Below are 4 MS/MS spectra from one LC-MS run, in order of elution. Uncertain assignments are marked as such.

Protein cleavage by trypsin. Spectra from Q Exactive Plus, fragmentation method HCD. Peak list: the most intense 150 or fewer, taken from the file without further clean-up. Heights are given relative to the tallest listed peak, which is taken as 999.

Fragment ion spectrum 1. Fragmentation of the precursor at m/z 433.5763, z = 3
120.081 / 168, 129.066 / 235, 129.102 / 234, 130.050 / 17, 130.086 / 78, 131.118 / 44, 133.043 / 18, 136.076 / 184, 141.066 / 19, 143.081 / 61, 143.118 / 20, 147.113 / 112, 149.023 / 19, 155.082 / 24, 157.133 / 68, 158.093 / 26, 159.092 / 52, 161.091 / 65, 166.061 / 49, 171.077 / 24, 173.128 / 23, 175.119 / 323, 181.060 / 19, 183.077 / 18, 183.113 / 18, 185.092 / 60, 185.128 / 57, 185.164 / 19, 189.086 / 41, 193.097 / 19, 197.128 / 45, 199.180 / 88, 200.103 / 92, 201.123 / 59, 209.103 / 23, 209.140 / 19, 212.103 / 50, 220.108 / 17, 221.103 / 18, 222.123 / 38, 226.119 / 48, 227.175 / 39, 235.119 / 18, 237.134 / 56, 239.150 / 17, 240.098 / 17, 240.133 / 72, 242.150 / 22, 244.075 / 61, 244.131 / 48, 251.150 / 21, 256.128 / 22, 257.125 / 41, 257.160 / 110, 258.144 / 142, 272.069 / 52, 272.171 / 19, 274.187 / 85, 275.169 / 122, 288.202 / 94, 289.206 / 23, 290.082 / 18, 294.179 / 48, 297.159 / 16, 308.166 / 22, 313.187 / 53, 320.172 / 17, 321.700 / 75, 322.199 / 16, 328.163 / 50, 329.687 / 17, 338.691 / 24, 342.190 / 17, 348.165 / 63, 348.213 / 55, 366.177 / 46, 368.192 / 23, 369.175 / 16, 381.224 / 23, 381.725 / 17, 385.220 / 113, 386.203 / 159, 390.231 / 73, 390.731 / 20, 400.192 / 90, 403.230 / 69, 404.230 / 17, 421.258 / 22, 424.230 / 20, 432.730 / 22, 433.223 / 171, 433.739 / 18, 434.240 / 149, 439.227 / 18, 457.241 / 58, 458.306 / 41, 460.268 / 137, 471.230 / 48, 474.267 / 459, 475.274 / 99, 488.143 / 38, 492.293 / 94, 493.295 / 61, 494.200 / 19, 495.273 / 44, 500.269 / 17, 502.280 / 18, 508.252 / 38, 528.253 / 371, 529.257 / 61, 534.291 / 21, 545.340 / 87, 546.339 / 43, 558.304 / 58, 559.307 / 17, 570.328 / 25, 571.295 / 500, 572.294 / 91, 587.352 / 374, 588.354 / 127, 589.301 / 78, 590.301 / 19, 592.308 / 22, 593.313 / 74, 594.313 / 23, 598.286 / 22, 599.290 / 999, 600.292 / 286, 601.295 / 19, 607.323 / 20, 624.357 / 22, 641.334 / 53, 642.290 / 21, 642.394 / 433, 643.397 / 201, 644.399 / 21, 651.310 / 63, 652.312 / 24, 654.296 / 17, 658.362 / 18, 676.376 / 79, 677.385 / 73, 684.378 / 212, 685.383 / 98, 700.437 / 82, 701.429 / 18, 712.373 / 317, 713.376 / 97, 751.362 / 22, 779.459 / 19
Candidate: (cam)-RADAGAILAQQK [65%]; alternatively RAD(cam)AGAILAQQK [5%]; alternatively other [30%]
The peaks do not settle the modification site.
Observed mass: 1297.707 Da
Explained peaks (best match): 129.102: y1-H2O | 130.086: y1-NH3 | 147.113: y1 | 200.103: internal AGA | 242.150: internal GAI | 257.160: y2-H2O | 258.144: y2-NH3 | 275.169: y2 | 294.179: y5(2+) | 313.187: internal LAQ | 328.163: internal AQQ | 385.220: y3-H2O | 386.203: y3-NH3 | 400.192: b3 | 403.230: y3 | 404.230: y3+i | 457.241: y4-NH3 | 471.230: b4 | 474.267: y4 | 475.274: y4+i | 528.253: b5 | 529.257: b5+i | 534.291: y11-H2O(2+) | 570.328: y5-NH3 | 571.295: a6 | 572.294: a6+i | 587.352: y5 | 588.354: y5+i | 599.290: b6 | 600.292: b6+i | 601.295: b6+2i | 684.378: a7 | 685.383: a7+i | 700.437: y6 | 712.373: b7 | 713.376: b7+i

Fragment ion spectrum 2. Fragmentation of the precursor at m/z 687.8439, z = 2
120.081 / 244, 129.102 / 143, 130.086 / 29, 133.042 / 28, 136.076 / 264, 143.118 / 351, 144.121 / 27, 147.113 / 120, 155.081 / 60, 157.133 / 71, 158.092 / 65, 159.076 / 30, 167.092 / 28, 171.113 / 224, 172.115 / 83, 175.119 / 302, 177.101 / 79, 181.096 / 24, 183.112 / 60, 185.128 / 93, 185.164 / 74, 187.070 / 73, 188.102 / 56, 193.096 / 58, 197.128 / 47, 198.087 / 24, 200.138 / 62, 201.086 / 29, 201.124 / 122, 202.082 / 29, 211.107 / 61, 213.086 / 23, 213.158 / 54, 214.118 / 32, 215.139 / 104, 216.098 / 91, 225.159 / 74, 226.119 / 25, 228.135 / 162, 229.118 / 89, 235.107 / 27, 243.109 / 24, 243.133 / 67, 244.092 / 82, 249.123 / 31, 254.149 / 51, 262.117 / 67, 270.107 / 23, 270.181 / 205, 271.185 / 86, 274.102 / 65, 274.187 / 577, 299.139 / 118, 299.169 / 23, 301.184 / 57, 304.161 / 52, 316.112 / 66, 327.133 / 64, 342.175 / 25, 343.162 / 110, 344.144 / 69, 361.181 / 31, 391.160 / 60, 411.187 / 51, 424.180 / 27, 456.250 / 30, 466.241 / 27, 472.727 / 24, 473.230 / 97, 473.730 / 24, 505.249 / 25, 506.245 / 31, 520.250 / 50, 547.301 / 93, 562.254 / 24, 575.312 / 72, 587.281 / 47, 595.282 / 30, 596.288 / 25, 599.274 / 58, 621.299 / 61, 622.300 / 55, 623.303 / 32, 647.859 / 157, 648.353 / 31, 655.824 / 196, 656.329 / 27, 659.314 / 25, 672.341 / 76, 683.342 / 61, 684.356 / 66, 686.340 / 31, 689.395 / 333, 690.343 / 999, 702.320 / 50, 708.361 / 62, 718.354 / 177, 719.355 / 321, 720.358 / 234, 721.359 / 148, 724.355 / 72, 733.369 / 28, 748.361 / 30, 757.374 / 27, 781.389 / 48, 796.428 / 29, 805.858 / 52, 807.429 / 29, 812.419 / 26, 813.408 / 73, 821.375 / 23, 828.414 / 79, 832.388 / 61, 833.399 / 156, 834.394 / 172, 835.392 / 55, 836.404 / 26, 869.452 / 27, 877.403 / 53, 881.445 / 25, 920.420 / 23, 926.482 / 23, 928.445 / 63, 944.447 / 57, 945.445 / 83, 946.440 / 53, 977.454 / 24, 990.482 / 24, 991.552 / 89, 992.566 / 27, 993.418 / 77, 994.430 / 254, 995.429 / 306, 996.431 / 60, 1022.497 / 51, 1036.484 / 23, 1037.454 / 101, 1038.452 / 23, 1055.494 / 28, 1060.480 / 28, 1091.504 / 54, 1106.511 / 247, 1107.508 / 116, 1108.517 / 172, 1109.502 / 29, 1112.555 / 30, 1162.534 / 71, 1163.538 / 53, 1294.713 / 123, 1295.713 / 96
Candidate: GLVIC(cam)NPPYGER [90%]
Intensity explained: 15%; Bonds covered: 8 of 11; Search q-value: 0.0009; Observed mass: 1373.673 Da
Explained peaks: 133.042: immonium C(cam) | 136.076: immonium Y | 143.118: a2 | 144.121: a2+i | 158.092: y1-NH3 | 171.113: b2 | 175.119: y1 | 270.181: b3 | 271.185: b3+i | 304.161: y2 | 361.181: y3 | 621.299: y5 | 718.354: y6 | 832.388: y7

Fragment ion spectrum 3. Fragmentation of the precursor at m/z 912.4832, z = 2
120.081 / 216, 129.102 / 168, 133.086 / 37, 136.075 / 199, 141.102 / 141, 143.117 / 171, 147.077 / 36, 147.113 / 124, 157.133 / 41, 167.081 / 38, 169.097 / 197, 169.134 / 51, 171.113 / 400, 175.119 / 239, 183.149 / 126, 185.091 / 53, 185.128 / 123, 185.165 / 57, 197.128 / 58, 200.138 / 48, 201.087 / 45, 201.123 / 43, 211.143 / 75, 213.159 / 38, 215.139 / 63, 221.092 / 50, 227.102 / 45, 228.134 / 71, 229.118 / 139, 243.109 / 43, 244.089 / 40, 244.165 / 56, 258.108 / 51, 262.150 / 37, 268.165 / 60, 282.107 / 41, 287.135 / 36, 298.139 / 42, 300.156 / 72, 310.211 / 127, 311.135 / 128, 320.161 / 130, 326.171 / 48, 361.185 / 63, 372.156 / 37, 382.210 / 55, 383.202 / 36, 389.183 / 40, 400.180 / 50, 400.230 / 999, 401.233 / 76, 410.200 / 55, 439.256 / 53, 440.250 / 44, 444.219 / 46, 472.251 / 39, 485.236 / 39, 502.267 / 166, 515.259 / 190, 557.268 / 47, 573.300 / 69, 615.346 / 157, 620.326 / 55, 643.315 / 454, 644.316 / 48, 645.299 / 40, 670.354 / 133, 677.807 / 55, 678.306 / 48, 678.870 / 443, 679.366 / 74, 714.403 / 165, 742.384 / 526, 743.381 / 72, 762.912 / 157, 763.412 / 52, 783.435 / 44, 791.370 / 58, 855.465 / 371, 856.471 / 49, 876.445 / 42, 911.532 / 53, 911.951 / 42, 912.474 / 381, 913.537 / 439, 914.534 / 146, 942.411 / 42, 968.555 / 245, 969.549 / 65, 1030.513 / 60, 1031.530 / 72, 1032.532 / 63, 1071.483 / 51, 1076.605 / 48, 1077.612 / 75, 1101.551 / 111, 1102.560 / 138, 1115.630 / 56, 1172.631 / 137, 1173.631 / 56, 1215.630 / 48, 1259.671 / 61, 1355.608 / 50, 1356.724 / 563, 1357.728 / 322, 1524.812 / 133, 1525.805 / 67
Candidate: VAEPAPSGFLIVGAN(deam)GPAR [99%]
Intensity explained: 60%; Bonds covered: 13 of 18; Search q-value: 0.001; Observed mass: 1822.952 Da
Explained peaks: 120.081: immonium F | 141.102: internal PA-CO | 143.117: a2 | 167.081: internal PS-H2O | 169.097: internal PA | 171.113: b2 | 175.119: y1 | 185.091: internal PS | 185.165: internal IV-CO | 201.087: internal AE | 213.159: internal IV | 227.102: internal EP | 228.134: internal VGA | 298.139: internal AEP | 300.156: b3 | 383.202: y4-NH3 | 389.183: internal PSGF | 400.230: y4 | 401.233: y4+i | 410.200: internal PAPSG | 502.267: internal PSGFL | 515.259: y5 | 557.268: internal PAPSGF | 615.346: internal PSGFLI | 643.315: y7 | 644.316: y7+i | 670.354: y14-NH3(2+) | 678.870: y14(2+) | 679.366: y14(2+)+i | 742.384: y8 | 743.381: y8+i | 762.912: y16(2+) | 763.412: y16(2+)+i | 855.465: y9 | 856.471: y9+i | 968.555: y10 | 1115.630: y11 | 1172.631: y12 | 1173.631: y12+i | 1259.671: y13 | 1356.724: y14 | 1357.728: y14+i | 1524.812: y16 | 1525.805: y16+i

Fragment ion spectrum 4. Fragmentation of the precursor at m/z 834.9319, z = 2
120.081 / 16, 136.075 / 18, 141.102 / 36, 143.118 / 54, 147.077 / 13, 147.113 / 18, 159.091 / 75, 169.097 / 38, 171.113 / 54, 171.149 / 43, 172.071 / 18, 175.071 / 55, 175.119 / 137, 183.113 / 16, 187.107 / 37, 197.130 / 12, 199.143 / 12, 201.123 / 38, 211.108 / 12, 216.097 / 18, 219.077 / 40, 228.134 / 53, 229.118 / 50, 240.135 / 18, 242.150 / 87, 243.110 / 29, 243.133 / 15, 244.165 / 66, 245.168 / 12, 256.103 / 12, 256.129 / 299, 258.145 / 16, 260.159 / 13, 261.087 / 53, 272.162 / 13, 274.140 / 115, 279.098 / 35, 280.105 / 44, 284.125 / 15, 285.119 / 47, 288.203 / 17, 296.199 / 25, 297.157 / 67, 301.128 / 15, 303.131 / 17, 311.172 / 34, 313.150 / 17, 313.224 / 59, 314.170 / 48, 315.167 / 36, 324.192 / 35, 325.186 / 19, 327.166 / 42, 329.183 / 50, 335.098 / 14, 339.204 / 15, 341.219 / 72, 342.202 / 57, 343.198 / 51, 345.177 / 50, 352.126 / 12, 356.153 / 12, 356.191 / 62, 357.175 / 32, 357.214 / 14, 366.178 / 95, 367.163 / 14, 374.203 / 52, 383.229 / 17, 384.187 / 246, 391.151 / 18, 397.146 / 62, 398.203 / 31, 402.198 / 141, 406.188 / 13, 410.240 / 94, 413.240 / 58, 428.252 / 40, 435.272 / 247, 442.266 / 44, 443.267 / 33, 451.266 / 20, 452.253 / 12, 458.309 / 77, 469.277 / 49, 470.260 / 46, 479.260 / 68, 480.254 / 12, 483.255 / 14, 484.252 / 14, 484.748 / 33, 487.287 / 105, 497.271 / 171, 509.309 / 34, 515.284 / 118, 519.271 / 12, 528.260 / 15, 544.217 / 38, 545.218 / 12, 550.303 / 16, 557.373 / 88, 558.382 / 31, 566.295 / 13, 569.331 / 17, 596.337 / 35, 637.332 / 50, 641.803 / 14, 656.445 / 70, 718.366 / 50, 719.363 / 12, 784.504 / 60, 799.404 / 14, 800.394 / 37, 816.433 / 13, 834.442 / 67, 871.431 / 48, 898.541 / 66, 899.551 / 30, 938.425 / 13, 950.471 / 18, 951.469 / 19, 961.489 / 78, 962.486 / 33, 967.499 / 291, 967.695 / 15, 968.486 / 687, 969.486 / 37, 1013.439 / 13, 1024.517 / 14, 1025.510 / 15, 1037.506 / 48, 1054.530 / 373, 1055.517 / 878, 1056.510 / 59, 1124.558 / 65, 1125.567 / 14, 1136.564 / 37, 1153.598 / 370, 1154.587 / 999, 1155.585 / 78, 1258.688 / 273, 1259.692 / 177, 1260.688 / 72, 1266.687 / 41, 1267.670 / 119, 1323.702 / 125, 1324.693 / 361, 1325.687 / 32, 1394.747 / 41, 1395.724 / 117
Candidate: SSVAGIVSPAYSN(deam)FIR [98%]
Intensity explained: 55%; Bonds covered: 14 of 15; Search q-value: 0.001; Observed mass: 1667.849 Da
Explained peaks: 120.081: immonium F | 136.075: immonium Y | 141.102: internal PA-CO | 143.118: internal VA-CO | 147.077: a2 | 169.097: internal PA | 171.113: internal VA | 175.071: b2 | 175.119: y1 | 187.107: internal SV | 228.134: internal VAG | 240.135: internal SVA-H2O | 242.150: internal AGI | 256.129: b3-H2O | 258.145: internal SVA | 274.140: b3 | 288.203: y2 | 315.167: internal SVAG | 327.166: b4-H2O | 341.219: internal VAGI | 345.177: b4 | 357.214: internal GIVS | 374.203: a5 | 384.187: b5-H2O | 402.198: b5 | 435.272: y3 | 484.748: y8(2+) | 487.287: a6 | 497.271: b6-H2O | 515.284: b6 | 528.260: y9(2+) | 550.303: y4 | 596.337: b7-H2O | 637.332: y5 | 800.394: y6 | 871.431: y7 | 950.471: y8-H2O | 951.469: y8-H2O+i | 968.486: y8 | 969.486: y8+i | 1037.506: y9-H2O | 1055.517: y9 | 1154.587: y10 | 1155.585: y10+i | 1267.670: y11 | 1324.693: y12 | 1325.687: y12+i | 1395.724: y13